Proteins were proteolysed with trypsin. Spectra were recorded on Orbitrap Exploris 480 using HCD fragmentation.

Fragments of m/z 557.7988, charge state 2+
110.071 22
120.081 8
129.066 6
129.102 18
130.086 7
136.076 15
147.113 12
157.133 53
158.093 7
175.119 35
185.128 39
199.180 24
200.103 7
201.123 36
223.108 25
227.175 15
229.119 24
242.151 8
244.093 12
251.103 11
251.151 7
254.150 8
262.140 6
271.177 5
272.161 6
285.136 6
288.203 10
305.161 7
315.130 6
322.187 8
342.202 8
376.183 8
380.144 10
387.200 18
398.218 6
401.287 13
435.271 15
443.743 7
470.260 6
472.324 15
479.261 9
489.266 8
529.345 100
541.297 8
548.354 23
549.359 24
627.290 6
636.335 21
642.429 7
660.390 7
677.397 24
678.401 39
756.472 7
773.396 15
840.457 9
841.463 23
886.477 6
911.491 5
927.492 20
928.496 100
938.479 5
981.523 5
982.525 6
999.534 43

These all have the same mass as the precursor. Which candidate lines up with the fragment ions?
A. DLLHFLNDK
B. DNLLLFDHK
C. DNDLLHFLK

DLLHFLNDK, option A. The matched b and y ions number 12 for A, 1 for B and 1 for C.

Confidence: 99%
Fragment annotation: 201.12 (a2); 229.12 (b2); 110.07 (H immonium); 636.34 (y5); 129.10 (y1-H2O); 387.20 (y6^2+); 773.40 (y6); 147.11 (y1); 479.26 (b4); 489.27 (y4); 120.08 (F immonium); 376.18 (y3); 342.20 (b3); 443.74 (y7^2+); 130.09 (y1-NH3); 886.48 (y7); 398.22 (internal-LHF); 262.14 (y2)
Likely co-fragmented peptide: LLDQAQAGDNIGALLR, 3+, precursor 556.64. Ions: 175.12 (y1); 227.18 (b2); 288.20 (y2); 401.29 (y3); 470.26 (b4); 472.32 (y4); 529.35 (y5); 541.30 (b5); 642.43 (y6); 756.47 (y7)